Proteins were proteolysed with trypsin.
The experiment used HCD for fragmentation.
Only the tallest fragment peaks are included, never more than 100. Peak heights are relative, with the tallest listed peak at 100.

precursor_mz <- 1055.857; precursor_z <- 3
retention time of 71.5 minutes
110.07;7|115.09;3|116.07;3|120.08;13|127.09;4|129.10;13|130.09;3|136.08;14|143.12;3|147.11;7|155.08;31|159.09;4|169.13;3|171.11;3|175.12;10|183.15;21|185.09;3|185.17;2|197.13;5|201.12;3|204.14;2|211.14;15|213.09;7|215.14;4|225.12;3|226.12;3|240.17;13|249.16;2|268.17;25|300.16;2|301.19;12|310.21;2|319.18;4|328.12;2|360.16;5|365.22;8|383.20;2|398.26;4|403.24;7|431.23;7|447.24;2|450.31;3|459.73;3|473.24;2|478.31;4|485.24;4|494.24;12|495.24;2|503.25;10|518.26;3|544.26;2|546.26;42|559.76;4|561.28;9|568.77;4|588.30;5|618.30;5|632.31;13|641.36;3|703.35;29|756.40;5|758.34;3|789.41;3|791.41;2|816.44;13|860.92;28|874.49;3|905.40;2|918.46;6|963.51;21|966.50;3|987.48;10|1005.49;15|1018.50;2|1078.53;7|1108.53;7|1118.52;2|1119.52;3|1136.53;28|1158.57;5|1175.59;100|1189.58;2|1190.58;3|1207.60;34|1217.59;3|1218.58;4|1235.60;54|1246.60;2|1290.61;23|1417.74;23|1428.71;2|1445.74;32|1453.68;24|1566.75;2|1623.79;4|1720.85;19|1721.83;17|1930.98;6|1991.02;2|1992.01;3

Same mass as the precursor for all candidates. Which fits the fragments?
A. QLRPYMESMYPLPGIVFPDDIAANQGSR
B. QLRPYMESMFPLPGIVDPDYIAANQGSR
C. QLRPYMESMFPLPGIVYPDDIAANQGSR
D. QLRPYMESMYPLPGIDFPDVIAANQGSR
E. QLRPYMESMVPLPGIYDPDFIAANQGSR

Option E.

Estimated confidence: 99%
Interpreted peaks:
120.08: Imm-F
127.09: PG-CO internal
136.08: Imm-Y
143.12: GI-CO internal
155.08: PG internal
169.13: VP-CO internal
171.11: GI internal
175.12: y1
183.15: PL-CO internal
185.09: DP-CO internal
197.13: VP internal
211.14: PL internal
213.09: DP internal
225.12: b2-NH3
268.17: LPG internal
310.21: VPL internal
319.18: y3
328.12: DPD internal
360.16: PDF internal
365.22: PLPG internal
398.26: b3
403.24: FIAA internal
431.23: PGIY internal
459.73: b7++
473.24: PDFI internal
478.31: PLPGI internal
494.24: b8-H2O++
503.25: b8++
544.26: y5-NH3
546.26: PGIYD internal
559.76: b9-H2O++
561.28: y5
568.77: b9++
588.30: y11++
618.30: b10++
632.31: y6
703.35: y7
789.41: b6
791.41: b14-H2O++
816.44: y8
860.92: y16++
918.46: b7
963.51: y9
987.48: b8-H2O
1005.49: b8
1078.53: y10
1108.53: a9
1118.52: b9-H2O
1119.52: b9-H2O 13C
1136.53: b9
1158.57: y11-NH3
1175.59: y11
1207.60: a10
1217.59: b10-H2O
1218.58: b10-H2O 13C
1235.60: b10
1290.61: y12
1417.74: a12
1428.71: b12-NH3
1445.74: b12
1453.68: y13
1566.75: y14
1623.79: y15
1720.85: y16
1930.98: y18